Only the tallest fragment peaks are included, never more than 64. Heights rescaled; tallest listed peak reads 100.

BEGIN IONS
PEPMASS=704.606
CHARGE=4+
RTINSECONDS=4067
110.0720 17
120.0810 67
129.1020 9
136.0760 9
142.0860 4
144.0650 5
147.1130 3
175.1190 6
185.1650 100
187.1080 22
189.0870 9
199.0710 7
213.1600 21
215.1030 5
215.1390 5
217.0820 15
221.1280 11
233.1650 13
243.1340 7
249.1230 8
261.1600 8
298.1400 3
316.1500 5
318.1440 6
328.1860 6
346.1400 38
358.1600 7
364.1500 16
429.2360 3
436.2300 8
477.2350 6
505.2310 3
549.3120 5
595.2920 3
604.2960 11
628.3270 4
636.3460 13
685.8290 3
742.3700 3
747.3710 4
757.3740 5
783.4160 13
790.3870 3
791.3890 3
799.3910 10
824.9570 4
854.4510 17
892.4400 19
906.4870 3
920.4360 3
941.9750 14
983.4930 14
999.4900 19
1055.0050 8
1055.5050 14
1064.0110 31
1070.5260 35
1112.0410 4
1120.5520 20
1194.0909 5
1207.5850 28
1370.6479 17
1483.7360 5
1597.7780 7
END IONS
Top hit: LVDTFLEDVK[Carboxymethyl]NLYHSEAFSINFR
ID confidence: 0.75
Runners-up: something else [0.25]
Precursor neutral mass: 2814.395 Da
Fragment assignments: y1 175.1190 | y3 436.2300 | y4 549.3120 | y5 636.3460 | y6 783.4160 | y7 854.4510 | y8 983.4930 | y9 1070.5260 | y10 1207.5850 | y10++ 604.2960 | y11 1370.6479 | y11++ 685.8290 | y12 1483.7360 | y12++ 742.3700 | y13 1597.7780 | y13++ 799.3910 | y14++ 892.4400 | y14+++ 595.2920 | y15++ 941.9750 | y16++ 999.4900 | y17++ 1064.0110 | y18++ 1120.5520 | y18+++ 747.3710 | y19++ 1194.0909 | b2 213.1600 | b3 328.1860 | b4 429.2360 | y13-H2O++ 790.3870 | y17-H2O++ 1055.0050 | y17-NH3++ 1055.5050 | y18-NH3++ 1112.0410 | a2 185.1650 | int(VD-CO) 187.1080 | int(DT-CO) 189.0870 | int(DT-H2O) 199.0710 | int(VD) 215.1030 | int(LE-CO) 215.1390 | int(DT) 217.0820 | int(TF-CO) 221.1280 | int(FL-CO) 233.1650 | int(LE) 243.1340 | int(TF) 249.1230 | int(FL) 261.1600 | int(VDT-H2O) 298.1400 | int(VDT) 316.1500 | int(DTF-H2O) 346.1400 | int(LED) 358.1600 | int(DTF) 364.1500 | int(DTFL) 477.2350 | int(FLED) 505.2310 | immonium H 110.0720 | immonium F 120.0810 | immonium Y 136.0760

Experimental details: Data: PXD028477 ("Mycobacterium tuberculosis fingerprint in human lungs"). The study covers Homo sapiens and Mycobacterium tuberculosis H37Rv. Recorded for this sample: material: exhaled breath condensate; extract: total protein, trypsin digest. The proteins were cleaved with trypsin. Instrument | Q Exactive HF-X.